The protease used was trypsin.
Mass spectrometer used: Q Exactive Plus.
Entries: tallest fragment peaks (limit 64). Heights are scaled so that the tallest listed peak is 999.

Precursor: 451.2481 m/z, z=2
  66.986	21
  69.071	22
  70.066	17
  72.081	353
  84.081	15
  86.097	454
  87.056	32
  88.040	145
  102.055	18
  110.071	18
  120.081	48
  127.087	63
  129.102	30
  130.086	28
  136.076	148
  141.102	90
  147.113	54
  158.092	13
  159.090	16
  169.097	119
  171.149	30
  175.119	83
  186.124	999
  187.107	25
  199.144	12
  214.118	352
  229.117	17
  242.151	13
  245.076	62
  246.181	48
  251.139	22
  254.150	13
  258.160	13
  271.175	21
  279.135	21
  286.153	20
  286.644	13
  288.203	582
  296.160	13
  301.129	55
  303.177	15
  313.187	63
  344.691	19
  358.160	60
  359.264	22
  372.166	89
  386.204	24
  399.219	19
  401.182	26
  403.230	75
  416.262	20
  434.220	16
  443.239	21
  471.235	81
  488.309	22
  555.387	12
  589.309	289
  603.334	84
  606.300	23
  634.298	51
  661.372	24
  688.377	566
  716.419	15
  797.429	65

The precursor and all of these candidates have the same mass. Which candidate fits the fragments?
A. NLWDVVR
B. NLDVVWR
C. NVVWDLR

Final answer: C, NVVWDLR.

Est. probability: 0.99
Marked peaks: a2 186.12; y2 288.20; y5 688.38; L/I immonium 86.10; V immonium 72.08; b2 214.12; y4 589.31; D immonium 88.04; y1 175.12; y3 403.23; b3 313.19; a1 87.06; internal-VV-CO 171.15; internal-VWD 401.18; y3-NH3 386.20; y2-NH3 271.18; y4-H2O++ 286.15; y5++ 344.69; internal-DL 229.12; W immonium 159.09; y1-NH3 158.09; y4-NH3++ 286.64; b3-NH3 296.16; internal-VV 199.14